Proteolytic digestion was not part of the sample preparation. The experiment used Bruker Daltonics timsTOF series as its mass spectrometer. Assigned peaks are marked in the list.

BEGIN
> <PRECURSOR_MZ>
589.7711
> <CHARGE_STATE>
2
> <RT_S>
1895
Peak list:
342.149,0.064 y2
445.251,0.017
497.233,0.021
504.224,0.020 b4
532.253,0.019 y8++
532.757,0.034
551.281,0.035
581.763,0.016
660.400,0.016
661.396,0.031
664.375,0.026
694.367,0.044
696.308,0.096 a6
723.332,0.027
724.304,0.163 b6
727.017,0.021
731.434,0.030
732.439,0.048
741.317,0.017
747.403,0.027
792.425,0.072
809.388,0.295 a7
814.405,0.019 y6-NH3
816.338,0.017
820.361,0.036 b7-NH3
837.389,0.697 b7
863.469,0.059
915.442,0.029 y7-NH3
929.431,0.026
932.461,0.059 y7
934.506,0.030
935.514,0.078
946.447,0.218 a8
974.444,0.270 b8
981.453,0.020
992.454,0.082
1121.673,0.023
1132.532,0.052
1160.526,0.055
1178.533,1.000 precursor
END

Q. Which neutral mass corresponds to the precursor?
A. Applying (m/z − 1.00728) × 2 yields 1177.528 Da.

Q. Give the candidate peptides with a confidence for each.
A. DMTRGYLHW, probability 0.99

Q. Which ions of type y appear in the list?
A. y2, y7 and y8.

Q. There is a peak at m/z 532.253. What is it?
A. m/z 532.253: y8++, the last 8 residues (MTRGYLHW), charge 2+.

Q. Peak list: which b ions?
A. b4, b6, b7 and b8.

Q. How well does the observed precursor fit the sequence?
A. That is an error of -5.3 ppm, since the calculated m/z is 589.7742.